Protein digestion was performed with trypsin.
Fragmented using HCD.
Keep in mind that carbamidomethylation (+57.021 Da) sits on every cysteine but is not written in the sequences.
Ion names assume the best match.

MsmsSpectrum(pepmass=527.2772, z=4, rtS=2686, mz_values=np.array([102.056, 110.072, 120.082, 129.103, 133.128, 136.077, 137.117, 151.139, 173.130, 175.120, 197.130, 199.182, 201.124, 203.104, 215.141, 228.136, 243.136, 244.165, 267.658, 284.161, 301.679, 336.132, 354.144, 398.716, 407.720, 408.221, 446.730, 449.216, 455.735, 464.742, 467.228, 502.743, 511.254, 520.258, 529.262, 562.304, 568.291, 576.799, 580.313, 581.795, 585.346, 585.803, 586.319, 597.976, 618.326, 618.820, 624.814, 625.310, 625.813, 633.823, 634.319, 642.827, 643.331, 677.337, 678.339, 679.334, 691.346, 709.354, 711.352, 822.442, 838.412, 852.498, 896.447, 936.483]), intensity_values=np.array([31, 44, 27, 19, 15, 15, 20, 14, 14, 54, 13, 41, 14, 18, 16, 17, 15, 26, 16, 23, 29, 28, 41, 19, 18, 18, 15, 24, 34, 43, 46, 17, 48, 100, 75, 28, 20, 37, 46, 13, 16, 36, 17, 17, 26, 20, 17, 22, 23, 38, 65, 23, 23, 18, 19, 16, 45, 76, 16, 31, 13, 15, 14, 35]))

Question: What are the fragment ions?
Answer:
* 175.120 = y1 +R
* 244.165 = y3++ +RR
* 301.679 = y4++ +D
* 407.720 = y6++ +PD
* 464.742 = y7++ +N
* 529.262 = y8++ +E
* 585.803 = y9++ +I
* 642.827 = y10++ +N
* 354.144 = b3 +ESH
* 467.228 = b4 +L
* 580.313 = b5 +I
* 709.354 = b6 +E
* 822.442 = b7 +L
* 936.483 = b8 +N
* 398.716 = y6-H2O++
* 455.735 = y7-H2O++
* 520.258 = y8-H2O++
* 576.799 = y9-H2O++
* 633.823 = y10-H2O++
* 634.319 = y10-NH3++
* 336.132 = b3-H2O
* 449.216 = b4-H2O
* 562.304 = b5-H2O
* 691.346 = b6-H2O
* 102.056 = a1
* 215.141 = internal IE-CO
* 228.136 = internal LN
* 243.136 = internal IE
* 110.072 = immonium H
* 408.221 = y6++ isotope
* 643.331 = y10++ isotope

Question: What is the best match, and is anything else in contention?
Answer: ESHLIELNIENPDDRRR
Estimated confidence: 0.99
Not ruled out: nothing close

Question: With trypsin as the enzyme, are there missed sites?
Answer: Missed cleavage count: 2; located after R15 and R16.

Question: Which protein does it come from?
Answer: SAM domain-containing protein SAMSN-1 (SAMSN1, Q9NSI8), residues 278 to 294.

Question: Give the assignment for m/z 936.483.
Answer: The peak at m/z 936.483 is assigned to b8, which represents the first 8 residues (ESHLIELN), charge 1+.

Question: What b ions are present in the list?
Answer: b3, b4, b5, b6, b7 and b8.